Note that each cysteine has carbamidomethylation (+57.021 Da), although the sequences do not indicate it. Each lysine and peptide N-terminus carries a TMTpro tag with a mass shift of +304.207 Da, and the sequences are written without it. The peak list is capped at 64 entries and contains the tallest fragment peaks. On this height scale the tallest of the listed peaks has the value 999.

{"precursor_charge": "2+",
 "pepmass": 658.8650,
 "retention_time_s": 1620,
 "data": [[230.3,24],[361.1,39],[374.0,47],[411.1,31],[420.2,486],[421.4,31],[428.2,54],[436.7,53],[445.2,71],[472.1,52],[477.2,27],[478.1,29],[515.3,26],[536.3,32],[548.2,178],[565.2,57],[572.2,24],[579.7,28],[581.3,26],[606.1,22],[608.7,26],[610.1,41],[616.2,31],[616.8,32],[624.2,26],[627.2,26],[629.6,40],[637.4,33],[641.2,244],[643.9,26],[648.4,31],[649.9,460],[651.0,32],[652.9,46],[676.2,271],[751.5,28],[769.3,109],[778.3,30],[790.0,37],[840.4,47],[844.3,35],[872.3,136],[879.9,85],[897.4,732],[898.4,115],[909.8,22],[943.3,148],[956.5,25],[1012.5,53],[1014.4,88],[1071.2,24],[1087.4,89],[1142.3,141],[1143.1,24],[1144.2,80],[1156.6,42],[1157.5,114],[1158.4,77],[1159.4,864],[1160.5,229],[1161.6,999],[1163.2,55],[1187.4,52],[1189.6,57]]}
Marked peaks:
374.0 y4
445.2 y5 +A
641.2 y7 +PV
769.3 y8 +Q
897.4 y9 +Q
420.2 b1 +D
548.2 b2 +Q
676.2 b3 +Q
872.3 b5 +PV
943.3 b6 +A
1014.4 b7 +A
624.2 y7-NH3
844.3 a5
649.9 precursor-H2O++
421.4 b1 13C
898.4 y9 13C
Suggested sequence: DQQPVAAGAR (confidence 99%)
Elemental formula: C49[13C]7H94N16[15N]2O18 | Calculated mass: 1315.7169 Da | Share of listed intensity explained: 44% | Bond coverage: 6 of 9 | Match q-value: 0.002 | Taxon: Homo sapiens | Precursor neutral mass: 1315.715 Da

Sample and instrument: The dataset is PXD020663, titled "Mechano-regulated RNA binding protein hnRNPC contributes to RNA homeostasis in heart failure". Sampled organism(s): Homo sapiens. The enzyme used for digestion was trypsin. Mass spectrometer Orbitrap Fusion Lumos, fragmentation CID. Fragment masses are of low resolution, good to about 0.5 m/z.